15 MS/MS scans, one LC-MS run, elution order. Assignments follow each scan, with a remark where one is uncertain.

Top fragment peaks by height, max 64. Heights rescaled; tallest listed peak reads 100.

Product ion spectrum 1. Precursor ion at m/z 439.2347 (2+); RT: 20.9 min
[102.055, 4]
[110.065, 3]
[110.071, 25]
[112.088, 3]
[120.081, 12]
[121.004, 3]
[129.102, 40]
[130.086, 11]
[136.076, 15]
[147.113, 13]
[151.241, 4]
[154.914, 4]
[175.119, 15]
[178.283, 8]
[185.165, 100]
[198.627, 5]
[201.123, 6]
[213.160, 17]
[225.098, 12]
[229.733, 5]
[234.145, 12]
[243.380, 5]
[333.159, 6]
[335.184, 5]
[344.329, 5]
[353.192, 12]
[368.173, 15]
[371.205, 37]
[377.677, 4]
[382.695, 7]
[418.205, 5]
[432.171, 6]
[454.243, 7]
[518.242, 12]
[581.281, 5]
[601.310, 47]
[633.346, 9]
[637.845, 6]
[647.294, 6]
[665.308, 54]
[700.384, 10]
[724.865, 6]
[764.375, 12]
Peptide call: LVFM[Oxidation]HSK 0.98
Annotation: 147.11 (y1); 234.15 (y2); 371.21 (y3); 518.24 (y4); 665.31 (y5); 333.16 (y5++); 764.38 (y6); 382.70 (y6++); 213.16 (b2); 129.10 (y1-H2O); 130.09 (y1-NH3); 353.19 (y3-H2O); 454.24 (y4-CH4SO); 601.31 (y5-CH4SO); 647.29 (y5-H2O); 185.17 (a2); 225.10 (int. HS); 432.17 (int. FM[Oxidation]H); 110.07 (imm H); 120.08 (imm F)

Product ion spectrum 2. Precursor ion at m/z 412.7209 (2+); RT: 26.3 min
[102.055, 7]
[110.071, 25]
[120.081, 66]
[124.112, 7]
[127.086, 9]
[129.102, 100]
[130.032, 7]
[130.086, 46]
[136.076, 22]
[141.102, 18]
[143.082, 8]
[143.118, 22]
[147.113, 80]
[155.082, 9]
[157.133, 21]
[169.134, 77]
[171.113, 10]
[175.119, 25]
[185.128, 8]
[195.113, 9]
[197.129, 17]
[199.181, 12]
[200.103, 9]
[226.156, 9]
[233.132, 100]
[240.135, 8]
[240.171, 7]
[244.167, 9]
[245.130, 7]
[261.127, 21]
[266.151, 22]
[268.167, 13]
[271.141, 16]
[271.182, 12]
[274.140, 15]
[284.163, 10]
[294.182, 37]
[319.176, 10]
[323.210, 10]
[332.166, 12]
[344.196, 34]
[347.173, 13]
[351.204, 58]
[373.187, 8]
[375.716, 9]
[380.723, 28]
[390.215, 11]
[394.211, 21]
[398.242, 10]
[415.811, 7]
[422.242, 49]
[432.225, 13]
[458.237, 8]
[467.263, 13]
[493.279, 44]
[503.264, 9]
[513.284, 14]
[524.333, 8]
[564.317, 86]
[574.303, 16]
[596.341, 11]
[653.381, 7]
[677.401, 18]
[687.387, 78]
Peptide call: M[Oxidation]LAAKM[Oxidation]K 0.80
Annotation: 147.11 (y1); 422.24 (y3); 493.28 (y4); 564.32 (y5); 677.40 (y6); 261.13 (b2); 332.17 (b3); 266.15 (b5++); 129.10 (y1-H2O); 130.09 (y1-NH3); 197.13 (b2-CH4SO); 268.17 (b3-CH4SO); 513.28 (b5-H2O); 233.13 (a2); 380.72 (precursor-CH4SO++); 347.17 (int. AKM[Oxidation])

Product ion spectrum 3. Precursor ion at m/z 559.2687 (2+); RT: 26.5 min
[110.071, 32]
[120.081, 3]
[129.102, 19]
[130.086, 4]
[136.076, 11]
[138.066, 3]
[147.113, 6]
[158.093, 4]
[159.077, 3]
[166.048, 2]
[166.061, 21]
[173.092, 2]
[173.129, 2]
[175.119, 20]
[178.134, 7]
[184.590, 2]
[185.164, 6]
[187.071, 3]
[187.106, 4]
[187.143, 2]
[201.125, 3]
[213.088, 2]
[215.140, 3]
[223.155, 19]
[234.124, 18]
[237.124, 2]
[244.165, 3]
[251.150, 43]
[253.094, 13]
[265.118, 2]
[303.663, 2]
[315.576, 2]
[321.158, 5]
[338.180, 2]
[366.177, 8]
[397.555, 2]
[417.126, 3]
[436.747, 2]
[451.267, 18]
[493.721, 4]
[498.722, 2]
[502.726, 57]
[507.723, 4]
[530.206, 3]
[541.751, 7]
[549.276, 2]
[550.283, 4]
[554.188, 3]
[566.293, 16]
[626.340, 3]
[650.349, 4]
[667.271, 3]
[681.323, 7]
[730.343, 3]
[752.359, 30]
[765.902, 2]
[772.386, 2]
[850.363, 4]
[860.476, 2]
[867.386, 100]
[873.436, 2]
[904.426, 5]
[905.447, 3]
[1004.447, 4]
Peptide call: LHDADDLYR 0.99
Annotation: 175.12 (y1); 338.18 (y2); 451.27 (y3); 566.29 (y4); 681.32 (y5); 752.36 (y6); 867.39 (y7); 1004.45 (y8); 502.73 (y8++); 251.15 (b2); 366.18 (b3); 667.27 (b6); 158.09 (y1-NH3); 321.16 (y2-NH3); 850.36 (y7-NH3); 493.72 (y8-H2O++); 223.16 (a2); 159.08 (int. DA-CO); 187.07 (int. DA); 253.09 (int. HD); 417.13 (int. DADD); 110.07 (imm H); 136.08 (imm Y)

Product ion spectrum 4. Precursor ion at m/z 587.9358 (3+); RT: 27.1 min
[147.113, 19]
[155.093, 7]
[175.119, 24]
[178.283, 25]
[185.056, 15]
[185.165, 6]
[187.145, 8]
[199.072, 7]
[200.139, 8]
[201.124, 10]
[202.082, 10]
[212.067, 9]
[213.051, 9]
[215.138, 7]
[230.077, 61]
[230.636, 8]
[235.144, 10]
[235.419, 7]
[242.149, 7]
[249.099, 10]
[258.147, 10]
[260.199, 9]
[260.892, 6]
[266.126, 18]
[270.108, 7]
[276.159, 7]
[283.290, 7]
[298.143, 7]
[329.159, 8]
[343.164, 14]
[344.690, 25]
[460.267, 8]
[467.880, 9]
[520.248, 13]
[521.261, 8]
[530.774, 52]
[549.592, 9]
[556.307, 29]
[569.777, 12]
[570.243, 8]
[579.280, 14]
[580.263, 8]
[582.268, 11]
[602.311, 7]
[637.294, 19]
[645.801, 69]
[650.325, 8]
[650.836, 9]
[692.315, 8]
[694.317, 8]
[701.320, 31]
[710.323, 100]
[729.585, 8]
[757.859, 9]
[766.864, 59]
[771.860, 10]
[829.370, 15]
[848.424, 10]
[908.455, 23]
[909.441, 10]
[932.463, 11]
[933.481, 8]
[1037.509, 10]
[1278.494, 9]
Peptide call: DNLEDDKEDLDRER 0.95
Annotation: 175.12 (y1); 460.27 (y3); 230.64 (y3++); 344.69 (y5++); 530.77 (y8++); 645.80 (y10++); 710.32 (y11++); 766.86 (y12++); 549.59 (y13+++); 230.08 (b2); 343.16 (b3); 579.28 (y9-H2O++); 637.29 (y10-NH3++); 701.32 (y11-H2O++); 757.86 (y12-H2O++); 212.07 (b2-H2O); 213.05 (b2-NH3); 202.08 (a2); 258.15 (int. KE)

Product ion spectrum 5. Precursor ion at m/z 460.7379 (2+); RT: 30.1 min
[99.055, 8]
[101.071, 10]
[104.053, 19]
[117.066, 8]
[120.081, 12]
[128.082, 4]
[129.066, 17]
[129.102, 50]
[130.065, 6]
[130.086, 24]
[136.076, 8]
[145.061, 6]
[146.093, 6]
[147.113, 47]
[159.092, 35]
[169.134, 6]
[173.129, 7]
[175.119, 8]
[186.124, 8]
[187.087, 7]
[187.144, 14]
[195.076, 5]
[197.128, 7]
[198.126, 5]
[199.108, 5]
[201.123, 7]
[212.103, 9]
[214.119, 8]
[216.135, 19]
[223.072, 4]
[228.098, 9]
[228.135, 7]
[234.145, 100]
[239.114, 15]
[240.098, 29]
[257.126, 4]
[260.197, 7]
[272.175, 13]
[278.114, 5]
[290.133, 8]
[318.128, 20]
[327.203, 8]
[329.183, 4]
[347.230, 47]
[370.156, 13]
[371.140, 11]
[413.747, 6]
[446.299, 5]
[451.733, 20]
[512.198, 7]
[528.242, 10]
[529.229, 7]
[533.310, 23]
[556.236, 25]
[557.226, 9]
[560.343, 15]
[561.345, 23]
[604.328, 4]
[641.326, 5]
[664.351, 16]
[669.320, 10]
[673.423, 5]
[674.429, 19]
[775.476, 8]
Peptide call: QQSETLSK 0.70
Annotation: 147.11 (y1); 234.15 (y2); 347.23 (y3); 664.35 (y6); 257.13 (b2); 129.10 (y1-H2O); 130.09 (y1-NH3); 216.14 (y2-H2O); 239.11 (b2-H2O); 240.10 (b2-NH3); 556.24 (b5-H2O); 557.23 (b5-NH3); 669.32 (b6-H2O); 101.07 (a1); 451.73 (precursor-H2O++); 173.13 (int. LS-CO); 201.12 (int. LS); 318.13 (int. SET)

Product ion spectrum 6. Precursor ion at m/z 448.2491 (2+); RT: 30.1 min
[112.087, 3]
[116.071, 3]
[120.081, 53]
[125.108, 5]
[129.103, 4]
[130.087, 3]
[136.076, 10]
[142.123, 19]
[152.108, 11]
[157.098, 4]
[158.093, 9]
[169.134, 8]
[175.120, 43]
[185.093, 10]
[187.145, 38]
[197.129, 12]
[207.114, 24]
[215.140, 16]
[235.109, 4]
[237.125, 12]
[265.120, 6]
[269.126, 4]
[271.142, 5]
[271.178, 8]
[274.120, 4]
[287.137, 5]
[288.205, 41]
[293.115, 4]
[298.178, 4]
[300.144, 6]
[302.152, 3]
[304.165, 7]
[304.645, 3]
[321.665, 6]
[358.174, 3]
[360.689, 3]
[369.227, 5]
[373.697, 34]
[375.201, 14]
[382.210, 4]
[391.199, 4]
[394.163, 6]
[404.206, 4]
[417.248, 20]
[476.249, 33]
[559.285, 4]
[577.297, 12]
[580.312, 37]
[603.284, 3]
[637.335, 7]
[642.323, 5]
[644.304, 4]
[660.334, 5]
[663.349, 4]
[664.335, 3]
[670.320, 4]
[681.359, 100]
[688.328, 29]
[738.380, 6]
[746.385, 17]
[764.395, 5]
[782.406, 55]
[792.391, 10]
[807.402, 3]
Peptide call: LTTYELR 0.98
Annotation: 175.12 (y1); 288.21 (y2); 417.25 (y3); 580.31 (y4); 681.36 (y5); 782.41 (y6); 215.14 (b2); 158.09 (y1-NH3); 271.18 (y2-NH3); 663.35 (y5-H2O); 664.34 (y5-NH3); 764.40 (y6-H2O); 197.13 (b2-H2O); 298.18 (b3-H2O); 187.15 (a2); 237.13 (int. TY-CO); 265.12 (int. TY); 293.12 (int. YE); 394.16 (int. TYE); 112.09 (imm R-NH3); 136.08 (imm Y)

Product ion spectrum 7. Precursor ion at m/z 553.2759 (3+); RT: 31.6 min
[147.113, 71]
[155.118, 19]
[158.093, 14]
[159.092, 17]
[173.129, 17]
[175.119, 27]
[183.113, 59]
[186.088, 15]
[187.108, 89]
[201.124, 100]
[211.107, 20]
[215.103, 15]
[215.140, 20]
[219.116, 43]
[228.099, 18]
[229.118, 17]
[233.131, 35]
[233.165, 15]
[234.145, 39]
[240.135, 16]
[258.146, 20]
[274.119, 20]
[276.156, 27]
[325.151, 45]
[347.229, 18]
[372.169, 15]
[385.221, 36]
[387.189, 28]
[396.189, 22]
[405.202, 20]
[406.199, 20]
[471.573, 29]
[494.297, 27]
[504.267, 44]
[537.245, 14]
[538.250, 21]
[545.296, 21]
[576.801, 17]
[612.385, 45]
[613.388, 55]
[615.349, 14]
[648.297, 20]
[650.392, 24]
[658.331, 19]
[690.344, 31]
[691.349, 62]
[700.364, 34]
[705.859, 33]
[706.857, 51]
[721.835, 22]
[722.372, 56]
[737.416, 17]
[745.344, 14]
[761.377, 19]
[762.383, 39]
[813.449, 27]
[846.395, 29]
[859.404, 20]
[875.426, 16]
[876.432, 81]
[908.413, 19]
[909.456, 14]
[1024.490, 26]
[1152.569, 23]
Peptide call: GSTPYKDGDSGVFISK 0.99
Annotation: 147.11 (y1); 234.15 (y2); 347.23 (y3); 494.30 (y4); 650.39 (y6); 737.42 (y7); 909.46 (y9); 1024.49 (y10); 1152.57 (y11); 576.80 (y11++); 658.33 (y12++); 706.86 (y13++); 471.57 (y13+++); 228.10 (b3-H2O); 325.15 (b4-H2O)

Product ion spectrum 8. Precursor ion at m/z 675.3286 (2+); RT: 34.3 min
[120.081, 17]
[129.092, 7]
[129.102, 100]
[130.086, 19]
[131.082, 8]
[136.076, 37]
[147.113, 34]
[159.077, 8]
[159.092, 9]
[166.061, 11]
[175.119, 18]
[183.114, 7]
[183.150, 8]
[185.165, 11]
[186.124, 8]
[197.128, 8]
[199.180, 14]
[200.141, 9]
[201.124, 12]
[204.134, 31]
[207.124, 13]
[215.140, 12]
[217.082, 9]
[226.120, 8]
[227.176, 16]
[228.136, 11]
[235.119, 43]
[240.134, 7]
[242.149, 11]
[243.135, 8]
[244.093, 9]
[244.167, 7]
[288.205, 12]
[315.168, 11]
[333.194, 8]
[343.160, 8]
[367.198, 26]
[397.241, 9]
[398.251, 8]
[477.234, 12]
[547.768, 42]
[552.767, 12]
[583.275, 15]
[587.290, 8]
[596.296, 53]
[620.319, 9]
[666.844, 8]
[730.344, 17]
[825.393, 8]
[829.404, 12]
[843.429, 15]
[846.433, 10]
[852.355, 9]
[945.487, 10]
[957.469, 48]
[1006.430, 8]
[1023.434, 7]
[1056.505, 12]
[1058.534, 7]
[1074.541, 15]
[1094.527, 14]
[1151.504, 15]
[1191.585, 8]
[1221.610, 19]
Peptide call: SAPHNLFSEYGK 0.99
Annotation: 147.11 (y1); 204.13 (y2); 367.20 (y3); 583.28 (y5); 730.34 (y6); 843.43 (y7); 957.47 (y8); 1094.53 (y9); 547.77 (y9++); 1191.59 (y10); 596.30 (y10++); 159.08 (b2); 620.32 (b6); 129.10 (y1-H2O); 130.09 (y1-NH3); 186.12 (y2-H2O); 587.29 (y10-H2O++); 131.08 (a2); 228.14 (a3); 207.12 (int. PH-CO); 217.08 (int. SE); 235.12 (int. PH); 477.23 (int. LFSE); 120.08 (imm F); 136.08 (imm Y)

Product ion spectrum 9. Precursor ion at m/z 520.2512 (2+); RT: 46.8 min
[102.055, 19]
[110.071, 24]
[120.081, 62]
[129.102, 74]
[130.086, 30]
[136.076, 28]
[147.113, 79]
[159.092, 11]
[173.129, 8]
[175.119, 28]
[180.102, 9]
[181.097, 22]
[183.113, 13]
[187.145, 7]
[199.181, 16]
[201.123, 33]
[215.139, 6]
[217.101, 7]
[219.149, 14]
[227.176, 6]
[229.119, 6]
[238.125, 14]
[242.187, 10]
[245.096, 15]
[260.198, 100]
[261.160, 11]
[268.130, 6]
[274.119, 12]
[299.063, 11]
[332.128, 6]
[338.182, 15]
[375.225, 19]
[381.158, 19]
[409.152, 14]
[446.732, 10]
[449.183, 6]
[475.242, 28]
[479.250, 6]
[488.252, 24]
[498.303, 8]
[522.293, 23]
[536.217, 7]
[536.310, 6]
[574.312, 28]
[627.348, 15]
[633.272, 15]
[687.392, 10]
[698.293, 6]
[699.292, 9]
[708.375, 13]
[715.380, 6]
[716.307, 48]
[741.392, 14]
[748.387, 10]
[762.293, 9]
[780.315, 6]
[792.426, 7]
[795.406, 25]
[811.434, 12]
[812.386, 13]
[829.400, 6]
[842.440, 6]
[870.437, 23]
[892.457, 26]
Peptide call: M[Oxidation]PSWFDIK 0.99
Annotation: 147.11 (y1); 260.20 (y2); 375.23 (y3); 522.29 (y4); 708.38 (y5); 795.41 (y6); 892.46 (y7); 446.73 (y7++); 245.10 (b2); 332.13 (b3); 129.10 (y1-H2O); 130.09 (y1-NH3); 242.19 (y2-H2O); 181.10 (b2-CH4SO); 268.13 (b3-CH4SO); 716.31 (b6-CH4SO); 762.29 (b6-H2O); 217.10 (a2); 488.25 (precursor-CH4SO++); 449.18 (int. WFD); 536.22 (int. SWFD); 633.27 (int. PSWFD); 120.08 (imm F); 159.09 (imm W)

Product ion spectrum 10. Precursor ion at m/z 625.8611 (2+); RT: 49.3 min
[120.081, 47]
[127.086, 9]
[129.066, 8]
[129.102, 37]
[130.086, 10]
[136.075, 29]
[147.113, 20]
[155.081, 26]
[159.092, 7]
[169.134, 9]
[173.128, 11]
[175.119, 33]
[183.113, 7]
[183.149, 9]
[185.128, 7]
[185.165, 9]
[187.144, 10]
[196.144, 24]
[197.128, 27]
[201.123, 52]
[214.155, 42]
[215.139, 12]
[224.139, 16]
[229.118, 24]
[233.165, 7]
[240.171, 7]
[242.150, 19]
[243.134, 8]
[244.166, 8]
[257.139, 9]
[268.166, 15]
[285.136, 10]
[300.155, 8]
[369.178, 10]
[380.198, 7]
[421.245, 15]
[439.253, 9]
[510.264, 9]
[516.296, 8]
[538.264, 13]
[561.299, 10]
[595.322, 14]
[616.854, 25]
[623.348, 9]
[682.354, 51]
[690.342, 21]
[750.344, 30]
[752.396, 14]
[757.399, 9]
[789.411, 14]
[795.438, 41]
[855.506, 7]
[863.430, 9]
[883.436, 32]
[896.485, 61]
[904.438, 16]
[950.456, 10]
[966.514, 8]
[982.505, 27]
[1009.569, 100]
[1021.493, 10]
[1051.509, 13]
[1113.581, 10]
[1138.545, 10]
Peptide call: QILTLSSLGYR 0.99
Annotation: 175.12 (y1); 595.32 (y5); 682.35 (y6); 795.44 (y7); 896.49 (y8); 1009.57 (y9); 242.15 (b2); 224.14 (b2-H2O); 439.25 (b4-NH3); 214.16 (a2); 616.85 (precursor-H2O++); 136.08 (imm Y)

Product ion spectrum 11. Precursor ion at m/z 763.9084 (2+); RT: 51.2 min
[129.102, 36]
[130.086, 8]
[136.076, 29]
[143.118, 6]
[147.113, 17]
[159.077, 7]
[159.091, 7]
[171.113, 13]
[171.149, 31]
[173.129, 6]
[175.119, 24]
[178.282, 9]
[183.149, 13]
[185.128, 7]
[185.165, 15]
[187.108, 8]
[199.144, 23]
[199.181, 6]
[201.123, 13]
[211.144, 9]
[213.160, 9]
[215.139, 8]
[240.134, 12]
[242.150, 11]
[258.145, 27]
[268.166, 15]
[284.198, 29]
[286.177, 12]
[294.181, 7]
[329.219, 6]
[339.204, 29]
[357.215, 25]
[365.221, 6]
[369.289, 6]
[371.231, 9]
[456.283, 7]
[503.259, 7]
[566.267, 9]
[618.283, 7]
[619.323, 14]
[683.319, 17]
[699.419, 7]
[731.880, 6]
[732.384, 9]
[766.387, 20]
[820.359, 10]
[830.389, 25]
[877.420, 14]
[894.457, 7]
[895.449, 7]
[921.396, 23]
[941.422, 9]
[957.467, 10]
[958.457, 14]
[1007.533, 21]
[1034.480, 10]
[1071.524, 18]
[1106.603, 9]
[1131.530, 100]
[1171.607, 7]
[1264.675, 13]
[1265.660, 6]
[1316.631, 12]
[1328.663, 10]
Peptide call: VVSAVLQFGNM[Oxidation]AFK 0.99
Annotation: 147.11 (y1); 294.18 (y2); 365.22 (y3); 683.32 (y6); 830.39 (y7); 958.46 (y8); 1071.52 (y9); 1328.66 (y12); 199.14 (b2); 286.18 (b3); 357.22 (b4); 456.28 (b5); 129.10 (y1-H2O); 130.09 (y1-NH3); 619.32 (y6-CH4SO); 766.39 (y7-CH4SO); 941.42 (y8-NH3); 1007.53 (y9-CH4SO); 1106.60 (y10-CH4SO); 1264.68 (y12-CH4SO); 268.17 (b3-H2O); 339.20 (b4-H2O); 171.15 (a2); 329.22 (a4); 240.13 (int. VSA-H2O); 258.15 (int. VSA); 284.20 (int. AVL); 371.23 (int. SAVL)

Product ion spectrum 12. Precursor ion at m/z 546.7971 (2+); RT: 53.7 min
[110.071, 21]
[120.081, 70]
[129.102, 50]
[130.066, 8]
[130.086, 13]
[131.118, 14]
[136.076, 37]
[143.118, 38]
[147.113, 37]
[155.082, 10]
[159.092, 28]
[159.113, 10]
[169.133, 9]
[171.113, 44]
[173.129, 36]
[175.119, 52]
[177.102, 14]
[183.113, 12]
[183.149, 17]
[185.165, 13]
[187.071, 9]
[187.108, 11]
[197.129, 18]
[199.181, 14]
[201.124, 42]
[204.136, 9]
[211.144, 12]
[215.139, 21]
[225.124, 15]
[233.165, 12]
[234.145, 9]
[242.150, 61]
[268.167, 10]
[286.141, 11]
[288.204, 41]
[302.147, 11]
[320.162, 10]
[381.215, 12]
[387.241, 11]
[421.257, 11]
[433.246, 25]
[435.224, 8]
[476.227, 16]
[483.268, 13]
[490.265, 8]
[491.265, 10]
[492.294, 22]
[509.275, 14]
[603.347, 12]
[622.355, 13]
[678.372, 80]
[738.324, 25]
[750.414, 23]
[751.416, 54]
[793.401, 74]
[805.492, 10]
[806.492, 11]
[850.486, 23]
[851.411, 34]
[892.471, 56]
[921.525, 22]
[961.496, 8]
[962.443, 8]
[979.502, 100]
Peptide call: ISVDWAFVR 0.99
Annotation: 175.12 (y1); 421.26 (y3); 492.29 (y4); 678.37 (y5); 793.40 (y6); 892.47 (y7); 979.50 (y8); 201.12 (b2); 961.50 (y8-H2O); 183.11 (b2-H2O); 173.13 (a2); 120.08 (imm F); 159.09 (imm W)

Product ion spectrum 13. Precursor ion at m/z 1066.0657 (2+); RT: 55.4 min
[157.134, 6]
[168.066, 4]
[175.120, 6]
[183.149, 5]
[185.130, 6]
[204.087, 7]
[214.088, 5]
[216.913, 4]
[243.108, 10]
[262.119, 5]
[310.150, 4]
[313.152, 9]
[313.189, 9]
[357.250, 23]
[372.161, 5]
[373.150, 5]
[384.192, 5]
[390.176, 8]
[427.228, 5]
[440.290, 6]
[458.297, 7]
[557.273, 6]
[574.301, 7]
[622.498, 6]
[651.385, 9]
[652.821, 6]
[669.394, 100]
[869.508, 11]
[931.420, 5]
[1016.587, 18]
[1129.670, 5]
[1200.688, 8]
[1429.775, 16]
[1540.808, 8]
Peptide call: ALQNFEGGNAIFTVPNTPIK 0.99
Annotation: 357.25 (y3); 458.30 (y4); 669.39 (y6); 869.51 (y8); 1016.59 (y9); 1129.67 (y10); 1200.69 (y11); 185.13 (b2); 313.19 (b3); 427.23 (b4); 574.30 (b5); 931.42 (b9); 440.29 (y4-H2O); 651.39 (y6-H2O); 1540.81 (y15-NH3); 557.27 (b5-NH3); 157.13 (a2); 243.11 (int. QN); 262.12 (int. NF); 313.15 (int. PNT); 390.18 (int. QNF)

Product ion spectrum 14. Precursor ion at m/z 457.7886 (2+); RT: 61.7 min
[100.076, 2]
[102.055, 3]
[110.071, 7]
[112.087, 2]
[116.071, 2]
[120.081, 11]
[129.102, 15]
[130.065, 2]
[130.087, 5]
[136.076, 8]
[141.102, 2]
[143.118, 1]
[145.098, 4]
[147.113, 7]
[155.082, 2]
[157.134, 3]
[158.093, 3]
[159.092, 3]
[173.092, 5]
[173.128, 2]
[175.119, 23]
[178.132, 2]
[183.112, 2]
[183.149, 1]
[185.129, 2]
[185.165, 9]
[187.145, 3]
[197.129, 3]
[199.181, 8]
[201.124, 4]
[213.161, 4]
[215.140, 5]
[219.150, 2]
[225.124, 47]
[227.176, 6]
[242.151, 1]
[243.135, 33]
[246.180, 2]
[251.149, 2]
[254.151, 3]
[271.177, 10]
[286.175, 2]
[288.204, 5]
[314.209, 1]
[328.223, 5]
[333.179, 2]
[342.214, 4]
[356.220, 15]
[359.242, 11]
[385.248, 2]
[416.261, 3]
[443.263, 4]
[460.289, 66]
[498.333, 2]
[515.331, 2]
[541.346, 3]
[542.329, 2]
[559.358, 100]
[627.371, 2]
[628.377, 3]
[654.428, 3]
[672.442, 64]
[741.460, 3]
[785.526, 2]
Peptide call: [Acetyl]-SILVTALR 0.99
Annotation: 175.12 (y1); 288.20 (y2); 359.24 (y3); 460.29 (y4); 559.36 (y5); 672.44 (y6); 785.53 (y7); 243.14 (b2); 356.22 (b3); 627.37 (b6); 158.09 (y1-NH3); 271.18 (y2-NH3); 342.21 (y3-NH3); 443.26 (y4-NH3); 541.35 (y5-H2O); 542.33 (y5-NH3); 654.43 (y6-H2O); 225.12 (b2-H2O); 102.06 (a1); 215.14 (a2); 328.22 (a3); 145.10 (int. TA-CO); 155.08 (int. TA-H2O); 157.13 (int. AL-CO); 173.09 (int. TA); 173.13 (int. VT-CO); 183.11 (int. VT-H2O); 185.13 (int. AL); 185.17 (int. LV-CO); 199.18 (int. IL-CO); 201.12 (int. VT); 213.16 (int. LV); 227.18 (int. IL); 286.18 (int. TAL); 314.21 (int. LVT); 385.25 (int. LVTA); 112.09 (imm R-NH3)

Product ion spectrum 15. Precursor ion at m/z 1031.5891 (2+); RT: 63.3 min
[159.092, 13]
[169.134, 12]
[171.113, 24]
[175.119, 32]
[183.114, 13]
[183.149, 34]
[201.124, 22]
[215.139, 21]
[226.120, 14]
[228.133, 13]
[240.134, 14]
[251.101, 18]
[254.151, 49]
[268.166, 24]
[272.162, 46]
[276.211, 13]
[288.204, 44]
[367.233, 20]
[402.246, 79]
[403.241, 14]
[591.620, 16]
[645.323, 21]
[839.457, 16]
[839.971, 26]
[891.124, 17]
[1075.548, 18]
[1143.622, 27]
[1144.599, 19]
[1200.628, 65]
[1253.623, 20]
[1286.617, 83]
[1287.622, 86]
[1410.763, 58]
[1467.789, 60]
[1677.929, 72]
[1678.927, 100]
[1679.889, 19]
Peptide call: AVTLPLGPIGGGSIALAGDGGLR 0.99
Annotation: 175.12 (y1); 288.20 (y2); 402.25 (y4); 645.32 (y7); 1143.62 (y13); 1200.63 (y14); 1410.76 (y16); 1467.79 (y17); 1677.93 (y19); 839.46 (y19++); 171.11 (b2); 272.16 (b3); 254.15 (b3-H2O); 367.23 (b4-H2O); 183.11 (int. VT-H2O); 201.12 (int. VT); 215.14 (int. TL); 228.13 (int. IGG); 268.17 (int. PLG); 1678.93 (y19 13C)

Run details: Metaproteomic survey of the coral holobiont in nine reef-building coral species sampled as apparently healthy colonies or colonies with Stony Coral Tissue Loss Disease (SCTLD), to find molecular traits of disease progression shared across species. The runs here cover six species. Sample details: organism: Pseudodiploria clivosa; material: coral nubbin (tissue with skeleton). Digest: trypsin. Run on Orbitrap Fusion Lumos.